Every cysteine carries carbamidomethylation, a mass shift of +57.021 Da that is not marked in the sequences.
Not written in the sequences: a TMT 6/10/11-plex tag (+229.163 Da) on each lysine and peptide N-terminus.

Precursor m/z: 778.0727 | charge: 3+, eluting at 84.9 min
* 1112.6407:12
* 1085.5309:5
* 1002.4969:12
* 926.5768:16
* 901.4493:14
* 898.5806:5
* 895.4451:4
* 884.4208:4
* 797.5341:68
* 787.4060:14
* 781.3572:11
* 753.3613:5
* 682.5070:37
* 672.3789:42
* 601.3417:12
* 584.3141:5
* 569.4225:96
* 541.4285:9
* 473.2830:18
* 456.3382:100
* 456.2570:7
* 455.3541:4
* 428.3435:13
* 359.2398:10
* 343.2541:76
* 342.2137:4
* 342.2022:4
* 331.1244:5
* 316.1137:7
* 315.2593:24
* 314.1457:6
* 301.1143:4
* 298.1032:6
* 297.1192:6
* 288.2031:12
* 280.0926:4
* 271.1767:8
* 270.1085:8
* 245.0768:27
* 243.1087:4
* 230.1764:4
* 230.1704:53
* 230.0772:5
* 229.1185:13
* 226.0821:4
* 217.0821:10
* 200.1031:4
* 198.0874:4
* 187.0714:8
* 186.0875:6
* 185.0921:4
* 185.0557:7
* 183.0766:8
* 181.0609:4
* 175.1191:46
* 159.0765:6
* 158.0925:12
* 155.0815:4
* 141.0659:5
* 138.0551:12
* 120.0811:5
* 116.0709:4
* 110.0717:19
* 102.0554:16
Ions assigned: y1 +R (175.1191), y2 +L (288.2031), y3 +A (359.2398), y4 +N (473.2830), y5 +Q (601.3417), y6 +A (672.3789), y7 +D (787.4060), y8 +N (901.4493), y9 +T (1002.4969), b1 +L (343.2541), b2 +I (456.3382), b3 +I (569.4225), b4 +L (682.5070), b5 +D (797.5341), b6 +E (926.5768), b8 +AD (1112.6407), y1-17 (158.0925), y2-17 (271.1767), y3-17 (342.2137), y4-17 (456.2570), y5-17 (584.3141), y8-17 (884.4208), y10-64 (1085.5309), a1 (315.2593), a2 (428.3435), a3 (541.4285), a6 (898.5806), int AD-28 (159.0765), int NA (186.0875), int AD (187.0714), int AQ (200.1031), int DE-28 (217.0821), int LD (229.1185), int ND (230.0772), int QN (243.1087), int DE (245.0768), int DEA-18 (298.1032), int NDA (301.1143), int AQN (314.1457), int DEA (316.1137), int TND (331.1244), int ILD (342.2022), imm E (102.0554), cleaved tag (230.1704)
Sequence: LIILDEADAM(ox)TNDAQNALR, almost certain
Elemental formula: C95[13C]4H167N26[15N]O35S | Share of listed intensity explained: 87% | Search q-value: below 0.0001 | Source protein: Activator 1 subunit 5 (RfC3, Q9VKW3) | Species: Drosophila melanogaster | Neutral mass: 2331.196 Da

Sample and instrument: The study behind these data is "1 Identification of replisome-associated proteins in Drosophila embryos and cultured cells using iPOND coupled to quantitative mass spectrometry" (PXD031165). The origin of the sample is Drosophila melanogaster. Sample details: material: whole embryos; time: 3-5 h after egg laying (post-MZT); extract: iPOND streptavidin pull-down of EdU-labelled nascent chromatin; multiplexed conditions: EdU pulse and thymidine chase replicates. Proteins were subjected to digestion with trypsin. Method used for fragmentation: HCD.